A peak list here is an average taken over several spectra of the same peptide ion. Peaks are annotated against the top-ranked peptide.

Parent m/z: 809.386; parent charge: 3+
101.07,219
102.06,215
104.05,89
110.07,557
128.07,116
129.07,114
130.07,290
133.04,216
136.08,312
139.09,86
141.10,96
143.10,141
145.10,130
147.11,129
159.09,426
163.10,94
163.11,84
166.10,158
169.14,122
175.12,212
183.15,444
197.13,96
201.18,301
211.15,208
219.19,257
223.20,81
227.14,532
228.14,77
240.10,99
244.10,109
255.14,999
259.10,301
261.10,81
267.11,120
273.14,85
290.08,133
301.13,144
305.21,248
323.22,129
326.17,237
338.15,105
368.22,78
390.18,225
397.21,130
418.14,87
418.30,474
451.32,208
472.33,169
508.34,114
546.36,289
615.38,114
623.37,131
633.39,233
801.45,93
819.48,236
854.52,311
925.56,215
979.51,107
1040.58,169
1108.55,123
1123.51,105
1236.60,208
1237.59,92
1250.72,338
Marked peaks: {"390.18": "y3", "418.30": "b1", "546.36": "b2", "633.39": "b3", "819.48": "b4", "979.51": "b5", "1108.55": "b6", "1236.60": "b7", "615.38": "b3-H2O", "801.45": "b4-H2O", "338.15": "internal AEH", "418.14": "internal C(+57.02)EQ", "101.07": "immonium Q", "102.06": "immonium E", "104.05": "immonium M", "110.07": "immonium H", "133.04": "immonium C(cam)", "136.08": "immonium Y", "159.09": "immonium W", "305.21": "whole tag"}
Putative peptide: (+304.21)-IQSWC(+57.02)EQILNEMAEHYA
Probability: 0.99
Other contenders: n/a
Elemental formula: C99[13C]7H160N27[15N]O33S2; Monoisotopic mass: 2425.1349 Da; Share of listed intensity explained: 36%; Bonds covered: 8 of 16; Protein match: Flavodoxin 2 (fldB, P0ABY4); Residues: 157-173

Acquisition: The biological material was derived from Escherichia coli. MS2 fragmentation method: HCD.